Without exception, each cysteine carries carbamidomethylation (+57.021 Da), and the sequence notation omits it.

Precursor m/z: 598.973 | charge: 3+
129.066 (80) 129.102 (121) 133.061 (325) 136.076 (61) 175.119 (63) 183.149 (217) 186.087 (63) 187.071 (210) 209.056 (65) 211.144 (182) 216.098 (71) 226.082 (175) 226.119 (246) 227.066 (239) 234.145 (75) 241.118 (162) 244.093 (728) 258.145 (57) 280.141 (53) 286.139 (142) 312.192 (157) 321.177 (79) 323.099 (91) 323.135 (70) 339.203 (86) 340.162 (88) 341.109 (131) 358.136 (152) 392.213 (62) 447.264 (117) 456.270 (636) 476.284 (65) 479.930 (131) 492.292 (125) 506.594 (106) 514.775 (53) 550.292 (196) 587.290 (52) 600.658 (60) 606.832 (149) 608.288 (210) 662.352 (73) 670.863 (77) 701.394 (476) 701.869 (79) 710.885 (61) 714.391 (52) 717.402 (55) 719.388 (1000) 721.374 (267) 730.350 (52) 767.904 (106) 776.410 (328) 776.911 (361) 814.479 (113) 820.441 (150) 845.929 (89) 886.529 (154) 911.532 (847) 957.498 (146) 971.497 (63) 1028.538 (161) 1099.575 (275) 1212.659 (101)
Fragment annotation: y2 at 234.145, y3 at 321.177, y4 at 392.213, y6 at 608.288, y7 at 721.374, y8 at 820.441, y9 at 957.498, y10 at 1028.538, y10^2+ at 514.775, y11 at 1099.575, y11^2+ at 550.292, y12 at 1212.659, y12^2+ at 606.832, y13^2+ at 670.863, y14^2+ at 719.388, y14^3+ at 479.930, y15^2+ at 776.410, b2 at 244.093, b3 at 358.136, y1-H2O at 129.102, y13-NH3^2+ at 662.352, y15-NH3^2+ at 767.904, b2-H2O at 226.082, b2-NH3 at 227.066, b3-NH3 at 341.109, a2 at 216.098, internal-PQ at 226.119, internal-AAH at 280.141, internal-PQI at 339.203, internal-QNP at 340.162, y15^2+ isotope at 776.911
Leading candidate: DQNPQIAAHVISEASSK
Confidence: firm, 99%
Neutral mass: 1793.897 Da | Order taken from the database: D1-Q2, S12-E13, S16-K17

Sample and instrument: The biological material was derived from Homo sapiens. SILAC-labelled A549 cells stimulated with TNF-alpha; tryptic digests enriched for phosphopeptides (TiO2) or diGly peptides (anti-K-GG, SCX fractions); FLAG-TNF receptor complex pull-downs separated by SDS-PAGE with in-gel digestion; LC-MS/MS on Q Exactive. Sample conditions: strain: A549; material: cells; treatment: TNF-alpha; extract: FLAG-TNF receptor complex pull-down, in-gel digestion; method: SILAC labelling; fraction: 8. Dissociation method: HCD.